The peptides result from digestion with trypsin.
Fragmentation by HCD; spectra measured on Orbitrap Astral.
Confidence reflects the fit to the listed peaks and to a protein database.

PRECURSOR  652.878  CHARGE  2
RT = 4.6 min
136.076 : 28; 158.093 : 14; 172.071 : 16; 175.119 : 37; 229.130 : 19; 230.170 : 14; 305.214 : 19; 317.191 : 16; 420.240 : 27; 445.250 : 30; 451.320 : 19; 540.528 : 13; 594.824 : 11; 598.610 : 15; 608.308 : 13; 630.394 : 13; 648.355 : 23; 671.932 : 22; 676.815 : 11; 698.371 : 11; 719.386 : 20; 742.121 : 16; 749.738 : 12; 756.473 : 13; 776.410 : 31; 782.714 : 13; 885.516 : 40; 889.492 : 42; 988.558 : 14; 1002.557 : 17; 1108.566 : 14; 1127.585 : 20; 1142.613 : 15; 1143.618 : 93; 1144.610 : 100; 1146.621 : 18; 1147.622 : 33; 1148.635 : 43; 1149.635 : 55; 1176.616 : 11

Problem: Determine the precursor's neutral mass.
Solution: The expression (m/z − 1.00728) × 2 evaluates to 1303.741 Da.

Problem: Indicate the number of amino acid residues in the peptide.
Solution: Number of residues: 10.

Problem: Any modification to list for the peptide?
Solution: Yes - a TMTpro tag on the N-terminus.

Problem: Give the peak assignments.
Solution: b(6) 889.492, y(9) 885.516, y(1) 175.119, b(5) 776.410, b(1) 420.240, b(3) 648.355, b(4) 719.386, y(2)-NH3 229.130, cleaved tag 305.214, y(3) 317.191, y(1)-NH3 158.093, b(7) 988.558, y(8) 756.473

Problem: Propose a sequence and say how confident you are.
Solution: {"(+304.21)-DEVAGIVAAR": "high, 99%"}

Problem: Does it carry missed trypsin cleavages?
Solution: No site was missed.

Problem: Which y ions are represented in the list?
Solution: y1, y3, y8 and y9.

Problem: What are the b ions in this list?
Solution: b1, b3, b4, b5, b6 and b7.

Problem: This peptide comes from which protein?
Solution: Cytosolic acyl coenzyme A thioester hydrolase (ACOT7, O00154), residues 255 to 264.